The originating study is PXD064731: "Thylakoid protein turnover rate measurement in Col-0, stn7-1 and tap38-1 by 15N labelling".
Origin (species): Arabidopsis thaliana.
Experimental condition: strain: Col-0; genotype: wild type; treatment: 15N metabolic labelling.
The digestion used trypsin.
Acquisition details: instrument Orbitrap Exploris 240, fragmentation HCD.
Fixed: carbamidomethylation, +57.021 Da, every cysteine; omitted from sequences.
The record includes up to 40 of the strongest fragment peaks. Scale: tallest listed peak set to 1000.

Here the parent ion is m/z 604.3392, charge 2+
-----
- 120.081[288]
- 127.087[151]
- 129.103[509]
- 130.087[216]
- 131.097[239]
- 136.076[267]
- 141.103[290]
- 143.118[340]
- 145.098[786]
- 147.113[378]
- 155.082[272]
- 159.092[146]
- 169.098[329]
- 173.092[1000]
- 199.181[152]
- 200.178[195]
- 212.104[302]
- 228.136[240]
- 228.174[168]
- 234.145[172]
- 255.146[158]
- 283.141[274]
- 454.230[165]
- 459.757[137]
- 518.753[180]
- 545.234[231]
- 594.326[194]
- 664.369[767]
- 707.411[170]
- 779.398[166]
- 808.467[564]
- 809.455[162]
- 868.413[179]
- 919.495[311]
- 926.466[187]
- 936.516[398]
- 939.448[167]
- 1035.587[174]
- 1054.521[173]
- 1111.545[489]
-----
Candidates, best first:
1. TAVQTINSFVK (99%)
Mods: none
Chemical formula: C54H90N14O17
Theoretical neutral mass: 1206.6608 Da
Precursor mass error: +2.5 ppm
Bond coverage: 5 of 10
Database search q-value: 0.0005
Precursor neutral mass: 1206.664 Da
Annotation: F immonium (120.08); y1-H2O (129.10); y1-NH3 (130.09); a2 (145.10); y1 (147.11); b2-H2O (155.08); b2 (173.09); int. VQ (228.14); y8-H2O 2+ (459.76); y5 (594.33); y6 (707.41); y8-NH3 (919.50); y8 (936.52); y9 (1035.59)